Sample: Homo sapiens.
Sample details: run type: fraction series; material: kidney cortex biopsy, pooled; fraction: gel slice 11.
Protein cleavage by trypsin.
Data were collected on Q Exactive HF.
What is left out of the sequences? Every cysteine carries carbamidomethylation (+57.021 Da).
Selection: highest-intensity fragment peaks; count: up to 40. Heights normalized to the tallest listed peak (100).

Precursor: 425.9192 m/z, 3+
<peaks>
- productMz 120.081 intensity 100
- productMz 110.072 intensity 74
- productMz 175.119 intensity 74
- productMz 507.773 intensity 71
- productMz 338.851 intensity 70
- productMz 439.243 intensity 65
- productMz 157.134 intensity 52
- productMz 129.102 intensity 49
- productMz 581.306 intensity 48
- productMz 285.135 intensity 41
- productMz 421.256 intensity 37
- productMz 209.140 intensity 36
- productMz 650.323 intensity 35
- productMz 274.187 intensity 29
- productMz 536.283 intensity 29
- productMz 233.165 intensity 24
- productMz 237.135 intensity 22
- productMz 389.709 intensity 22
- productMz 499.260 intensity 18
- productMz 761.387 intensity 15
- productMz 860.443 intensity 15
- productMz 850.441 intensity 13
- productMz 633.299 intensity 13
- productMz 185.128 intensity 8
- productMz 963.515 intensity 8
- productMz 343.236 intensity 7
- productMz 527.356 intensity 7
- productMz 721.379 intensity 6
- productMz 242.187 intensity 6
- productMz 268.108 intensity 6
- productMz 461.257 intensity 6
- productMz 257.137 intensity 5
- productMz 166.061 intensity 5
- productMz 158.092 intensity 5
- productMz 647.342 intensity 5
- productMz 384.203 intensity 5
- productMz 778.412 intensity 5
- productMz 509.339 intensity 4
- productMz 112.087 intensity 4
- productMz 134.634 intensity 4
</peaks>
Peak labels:
112.09 → imm. R-NH3
120.08 → imm. F
157.13 → a2
158.09 → y1-NH3
175.12 → y1
185.13 → b2
274.19 → y2
343.24 → internal KLT
421.26 → y3
509.34 → b5-H2O
527.36 → b5
536.28 → y4
633.30 → y5-NH3
650.32 → y5
850.44 → y7
Top candidate: AIKLTVNDFVR
Estimated confidence: 99%
Competing matches: none close
Chemical formula: C58H98N16O16; Calculated mass: 1274.7347 Da; Neutral mass: 1274.736 Da; Order taken from the database: A1-I2, K3-L4